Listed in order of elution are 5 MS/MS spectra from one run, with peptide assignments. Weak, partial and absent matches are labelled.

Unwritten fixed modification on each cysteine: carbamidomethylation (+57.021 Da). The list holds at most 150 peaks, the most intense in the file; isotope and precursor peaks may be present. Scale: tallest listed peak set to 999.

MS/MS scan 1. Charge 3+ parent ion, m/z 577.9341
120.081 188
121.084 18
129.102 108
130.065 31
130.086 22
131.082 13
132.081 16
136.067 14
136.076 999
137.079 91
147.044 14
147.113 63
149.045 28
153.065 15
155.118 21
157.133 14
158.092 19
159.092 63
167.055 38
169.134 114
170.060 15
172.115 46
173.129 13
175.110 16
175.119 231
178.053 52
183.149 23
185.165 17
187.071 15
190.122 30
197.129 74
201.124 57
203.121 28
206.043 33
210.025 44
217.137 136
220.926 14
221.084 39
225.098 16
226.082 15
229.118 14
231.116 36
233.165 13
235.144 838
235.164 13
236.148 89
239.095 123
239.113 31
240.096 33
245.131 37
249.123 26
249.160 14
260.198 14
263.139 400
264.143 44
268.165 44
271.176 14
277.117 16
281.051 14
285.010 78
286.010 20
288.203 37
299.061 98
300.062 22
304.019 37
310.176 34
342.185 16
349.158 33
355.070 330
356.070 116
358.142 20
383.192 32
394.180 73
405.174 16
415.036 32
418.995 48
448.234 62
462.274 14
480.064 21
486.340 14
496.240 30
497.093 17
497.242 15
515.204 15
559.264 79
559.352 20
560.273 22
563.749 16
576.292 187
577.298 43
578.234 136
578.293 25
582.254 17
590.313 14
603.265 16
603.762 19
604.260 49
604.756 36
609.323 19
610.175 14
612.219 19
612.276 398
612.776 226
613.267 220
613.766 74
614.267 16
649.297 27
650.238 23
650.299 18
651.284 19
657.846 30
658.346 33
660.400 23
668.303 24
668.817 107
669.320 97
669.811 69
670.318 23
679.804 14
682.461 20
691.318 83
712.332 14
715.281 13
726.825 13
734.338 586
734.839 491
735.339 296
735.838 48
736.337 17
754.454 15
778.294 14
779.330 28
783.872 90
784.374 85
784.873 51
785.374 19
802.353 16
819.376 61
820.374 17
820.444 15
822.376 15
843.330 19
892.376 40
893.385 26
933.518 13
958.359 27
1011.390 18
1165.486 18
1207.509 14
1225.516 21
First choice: YVMLPVADQDQCIR plus an aluminium ion in place of three protons (+23.958 Da), site not determined
ID confidence: 90%
Organism: Homo sapiens
Interpreted peaks:
ion	m/z
immonium Y	136.076
immonium Y M+1	137.079
y1-17	158.092
internal PV-28	169.134
y1	175.119
internal AD	187.071
internal PV	197.129
internal VM-28	203.121
internal VM	231.116
a2	235.144
a2 M+1	236.148
b2-18	245.131
b2	263.139
b2 M+1	264.143
internal PVA	268.165
y2-17	271.176
y2	288.203
internal MLP	342.185
y5(2+)	358.142
internal PVAD	383.192
b3	394.180
y3	448.234
y8(2+)	515.204
y4-17	559.264
y4-17 M+1	560.273
y4	576.292
y4 M+1	577.298
y10-18(2+)	604.260
y10(2+)	613.267
y10(2+) M+1	613.766
y10(2+) M+2	614.267
internal PVADQD(al)	650.238
y11(2+)	669.811
y11(2+) M+1	670.318
y5	715.281
y6	843.330
y7	958.359
y8-18	1011.390
y10-18	1207.509
y10	1225.516

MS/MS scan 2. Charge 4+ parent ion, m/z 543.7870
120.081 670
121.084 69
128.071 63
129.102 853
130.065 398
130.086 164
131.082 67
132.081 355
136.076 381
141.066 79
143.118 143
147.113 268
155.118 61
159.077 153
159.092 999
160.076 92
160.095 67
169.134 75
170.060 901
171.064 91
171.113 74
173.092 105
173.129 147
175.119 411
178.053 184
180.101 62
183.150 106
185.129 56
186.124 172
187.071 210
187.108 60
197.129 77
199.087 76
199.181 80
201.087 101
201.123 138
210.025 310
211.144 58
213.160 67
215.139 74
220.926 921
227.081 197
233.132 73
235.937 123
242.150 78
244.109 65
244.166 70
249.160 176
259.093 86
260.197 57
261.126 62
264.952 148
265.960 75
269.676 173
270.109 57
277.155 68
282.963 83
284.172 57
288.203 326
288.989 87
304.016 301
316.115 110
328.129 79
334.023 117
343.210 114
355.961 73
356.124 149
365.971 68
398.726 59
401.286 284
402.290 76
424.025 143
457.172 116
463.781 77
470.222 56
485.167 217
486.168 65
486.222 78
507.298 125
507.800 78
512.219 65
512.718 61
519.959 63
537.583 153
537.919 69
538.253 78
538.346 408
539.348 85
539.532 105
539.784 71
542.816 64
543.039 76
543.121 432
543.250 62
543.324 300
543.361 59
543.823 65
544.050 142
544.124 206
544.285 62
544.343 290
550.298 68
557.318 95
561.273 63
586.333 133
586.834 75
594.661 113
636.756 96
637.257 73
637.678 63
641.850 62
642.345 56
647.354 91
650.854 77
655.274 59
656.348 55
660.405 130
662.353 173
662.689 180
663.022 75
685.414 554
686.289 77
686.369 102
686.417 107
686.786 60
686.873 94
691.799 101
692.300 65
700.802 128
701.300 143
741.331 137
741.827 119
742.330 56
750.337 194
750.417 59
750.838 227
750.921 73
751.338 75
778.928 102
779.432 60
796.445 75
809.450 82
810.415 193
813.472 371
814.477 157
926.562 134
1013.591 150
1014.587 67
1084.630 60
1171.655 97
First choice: WGEELGKAESASLQFHILR selected as M+1
ID confidence: 99%
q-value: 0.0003
Organism: Homo sapiens
Interpreted peaks:
ion	m/z
immonium F	120.081
immonium F M+1	121.084
immonium W	159.092
immonium W M+1	160.095
y1	175.119
b2	244.109
y4(2+)	269.676
y2	288.203
internal GEE	316.115
y5(2+)	343.210
y6-17(2+)	398.726
y3	401.286
y3 M+1	402.290
y7(2+)	463.781
y8(2+)	507.298
y8(2+) M+1	507.800
y4	538.346
y4 M+1	539.348
y15(3+)	557.318
y10(2+)	586.333
y10(2+) M+1	586.834
y11-18(2+)	641.850
y11-18(2+) M+1	642.345
y11(2+)	650.854
y18(3+)	662.353
y18(3+) M+1	662.689
y18(3+) M+2	663.022
y5	685.414
y12(2+)	686.369
y5 M+1	686.417
y12(2+) M+1	686.873
y13(2+)	750.417
y13(2+) M+1	750.921
y14(2+)	778.928
y14(2+) M+1	779.432
y6-17	796.445
y6	813.472
y6 M+1	814.477
y7	926.562
y8	1013.591
y8 M+1	1014.587
y9	1084.630
y10	1171.655

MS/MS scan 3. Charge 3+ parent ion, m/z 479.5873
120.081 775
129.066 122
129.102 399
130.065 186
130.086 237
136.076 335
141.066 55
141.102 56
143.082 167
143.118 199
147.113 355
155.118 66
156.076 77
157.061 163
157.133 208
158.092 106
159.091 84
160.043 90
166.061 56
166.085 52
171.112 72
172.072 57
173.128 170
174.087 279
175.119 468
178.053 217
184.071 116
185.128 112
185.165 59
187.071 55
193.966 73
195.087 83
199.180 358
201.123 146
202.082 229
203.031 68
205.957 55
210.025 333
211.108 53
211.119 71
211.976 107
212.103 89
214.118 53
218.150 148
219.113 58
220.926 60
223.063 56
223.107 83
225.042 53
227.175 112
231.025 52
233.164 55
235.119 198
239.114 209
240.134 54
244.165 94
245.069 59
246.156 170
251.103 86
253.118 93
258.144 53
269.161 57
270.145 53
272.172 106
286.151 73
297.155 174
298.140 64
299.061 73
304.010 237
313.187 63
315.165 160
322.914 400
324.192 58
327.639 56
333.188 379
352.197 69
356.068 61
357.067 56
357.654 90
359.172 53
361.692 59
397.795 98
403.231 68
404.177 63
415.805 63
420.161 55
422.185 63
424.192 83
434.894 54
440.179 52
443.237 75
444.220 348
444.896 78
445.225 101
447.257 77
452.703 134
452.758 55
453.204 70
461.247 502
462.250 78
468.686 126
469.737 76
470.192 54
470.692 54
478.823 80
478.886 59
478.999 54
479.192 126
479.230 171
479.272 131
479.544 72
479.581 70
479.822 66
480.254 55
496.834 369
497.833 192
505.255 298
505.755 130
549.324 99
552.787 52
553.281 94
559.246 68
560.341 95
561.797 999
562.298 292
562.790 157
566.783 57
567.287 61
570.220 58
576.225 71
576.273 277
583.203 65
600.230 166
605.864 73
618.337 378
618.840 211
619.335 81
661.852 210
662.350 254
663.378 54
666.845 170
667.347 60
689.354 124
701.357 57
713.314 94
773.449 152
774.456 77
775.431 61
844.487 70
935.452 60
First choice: not identified

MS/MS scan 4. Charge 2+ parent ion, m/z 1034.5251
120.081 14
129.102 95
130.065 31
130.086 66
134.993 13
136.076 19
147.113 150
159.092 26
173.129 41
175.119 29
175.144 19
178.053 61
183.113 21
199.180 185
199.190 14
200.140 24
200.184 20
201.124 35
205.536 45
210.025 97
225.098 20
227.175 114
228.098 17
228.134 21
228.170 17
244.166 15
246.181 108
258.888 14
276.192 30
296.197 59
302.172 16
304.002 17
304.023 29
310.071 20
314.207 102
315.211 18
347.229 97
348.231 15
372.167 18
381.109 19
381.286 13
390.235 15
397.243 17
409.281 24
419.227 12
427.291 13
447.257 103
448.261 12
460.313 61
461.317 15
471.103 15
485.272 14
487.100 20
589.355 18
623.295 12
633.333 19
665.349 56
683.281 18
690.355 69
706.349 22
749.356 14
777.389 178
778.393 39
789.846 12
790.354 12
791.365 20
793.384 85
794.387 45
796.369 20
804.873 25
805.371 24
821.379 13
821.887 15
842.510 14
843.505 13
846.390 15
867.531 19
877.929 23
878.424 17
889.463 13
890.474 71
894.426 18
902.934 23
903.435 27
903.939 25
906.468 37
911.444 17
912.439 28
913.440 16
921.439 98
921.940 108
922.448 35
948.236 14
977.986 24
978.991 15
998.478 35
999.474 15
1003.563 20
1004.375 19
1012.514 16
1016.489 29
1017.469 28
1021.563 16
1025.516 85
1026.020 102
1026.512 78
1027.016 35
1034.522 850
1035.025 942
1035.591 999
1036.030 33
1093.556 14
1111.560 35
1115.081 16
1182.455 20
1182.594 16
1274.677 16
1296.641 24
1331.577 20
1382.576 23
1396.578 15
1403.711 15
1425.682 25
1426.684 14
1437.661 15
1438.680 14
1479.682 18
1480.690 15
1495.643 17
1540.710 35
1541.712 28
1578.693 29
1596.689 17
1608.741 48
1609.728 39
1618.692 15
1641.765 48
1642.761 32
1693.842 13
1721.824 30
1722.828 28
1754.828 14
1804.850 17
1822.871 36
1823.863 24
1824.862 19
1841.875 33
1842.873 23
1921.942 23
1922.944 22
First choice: LISLTDENALSGNEELTVK with a sodium ion in place of a proton (+21.982 Da); the site is not settled
ID confidence: 90%
Organism: Homo sapiens
Interpreted peaks:
ion	m/z
y1-18	129.102
y1-17	130.086
y1	147.113
internal IS-28	173.129
internal IS-18	183.113
a2	199.180
a2 M+1	200.184
internal IS	201.124
b2	227.175
y2-18	228.170
y2	246.181
b3-18	296.197
internal SLT	302.172
b3	314.207
b3 M+1	315.211
y3	347.229
y3 M+1	348.231
b4-18	409.281
b4	427.291
y4	460.313
y4 M+1	461.317
y5	589.355
y15(2+)	821.379
y15(2+) M+1	821.887
y16(2+)	877.929
y16(2+) M+1	878.424
y8-17	894.426
y8	911.444
y17-18(2+)	912.439
y17(2+)	921.439
y17(2+) M+1	921.940
y17(2+) M+2	922.448
y18(2+)	977.986
y9	998.478
y9 M+1	999.474
p-18(2+)	1025.516
p-18(2+) M+1	1026.020
p(2+)	1034.522
p(2+) M+1	1035.025
y10-18	1093.556
y10	1111.560
y11	1182.594
y12	1296.641
y13	1425.682
y13 M+1	1426.684
b14	1479.682
b14 M+1	1480.690
y14	1540.710
y14 M+1	1541.712
b15	1608.741
y15	1641.765
y15 M+1	1642.761
b16	1721.824
b16 M+1	1722.828
y16	1754.828
b17-18	1804.850
b17	1822.871
b17 M+1	1823.863
b17 M+2	1824.862
y17	1841.875
y17 M+1	1842.873
b18	1921.942
b18 M+1	1922.944

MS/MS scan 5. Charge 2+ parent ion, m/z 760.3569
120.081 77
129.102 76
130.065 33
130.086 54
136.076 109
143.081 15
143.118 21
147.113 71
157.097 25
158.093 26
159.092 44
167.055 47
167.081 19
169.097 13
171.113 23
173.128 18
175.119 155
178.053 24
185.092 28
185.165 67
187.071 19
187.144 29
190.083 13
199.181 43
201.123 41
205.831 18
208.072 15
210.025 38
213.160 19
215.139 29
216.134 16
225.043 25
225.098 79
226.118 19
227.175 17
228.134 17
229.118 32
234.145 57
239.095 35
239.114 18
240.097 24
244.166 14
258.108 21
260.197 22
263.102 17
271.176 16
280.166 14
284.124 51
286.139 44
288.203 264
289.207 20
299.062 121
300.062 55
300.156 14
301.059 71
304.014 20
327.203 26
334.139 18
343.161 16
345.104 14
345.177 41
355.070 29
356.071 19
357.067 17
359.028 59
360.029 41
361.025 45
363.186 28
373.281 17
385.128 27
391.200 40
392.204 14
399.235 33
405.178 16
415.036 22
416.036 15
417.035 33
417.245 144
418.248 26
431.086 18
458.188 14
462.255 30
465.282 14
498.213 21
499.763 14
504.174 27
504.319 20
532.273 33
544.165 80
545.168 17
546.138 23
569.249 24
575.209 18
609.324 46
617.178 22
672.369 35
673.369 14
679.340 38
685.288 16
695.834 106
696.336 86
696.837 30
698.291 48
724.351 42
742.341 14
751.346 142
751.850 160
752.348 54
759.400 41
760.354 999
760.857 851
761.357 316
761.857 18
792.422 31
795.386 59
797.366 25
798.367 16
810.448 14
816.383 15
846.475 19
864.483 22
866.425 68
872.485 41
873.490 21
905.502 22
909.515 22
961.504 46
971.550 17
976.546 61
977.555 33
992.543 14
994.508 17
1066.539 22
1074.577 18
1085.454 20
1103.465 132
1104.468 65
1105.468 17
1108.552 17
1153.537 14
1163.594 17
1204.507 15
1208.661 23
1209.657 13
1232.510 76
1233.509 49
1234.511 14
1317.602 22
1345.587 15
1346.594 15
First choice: EGYGDALLFDELR + a sodium ion in place of a proton (+21.982 Da) (site open)
ID confidence: 90%
Organism: Homo sapiens
Interpreted peaks:
ion	m/z
immonium F	120.081
immonium Y	136.076
y1-17	158.093
y1	175.119
b2	187.071
y2-17	271.176
y2	288.203
y2 M+1	289.207
y3-18	399.235
y3	417.245
y3 M+1	418.248
y4	532.273
b5	544.165
b5 M+1	545.168
y5	679.340
y12(2+)	695.834
y12(2+) M+1	696.336
y12(2+) M+2	696.837
p-18(2+)	751.346
p-18(2+) M+1	751.850
p-18(2+) M+2	752.348
p(2+)	760.354
p(2+) M+1	760.857
p(2+) M+2	761.357
p(2+) M+3	761.857
y6	792.422
y7	905.502
y8	976.546
y8 M+1	977.555
b10-18	1085.454
b10	1103.465
b10 M+1	1104.468
b10 M+2	1105.468
a11	1204.507
b11	1232.510
b11 M+1	1233.509
b11 M+2	1234.511
a12	1317.602
b12	1345.587
b12 M+1	1346.594

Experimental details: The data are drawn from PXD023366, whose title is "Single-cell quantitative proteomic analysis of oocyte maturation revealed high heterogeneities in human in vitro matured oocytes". Biological source: Homo sapiens. The sample: material: oocyte (single cell); time: metaphase II; treatment: in vivo maturation. The peptides result from digestion with trypsin. Instrument: Q Exactive HF, HCD.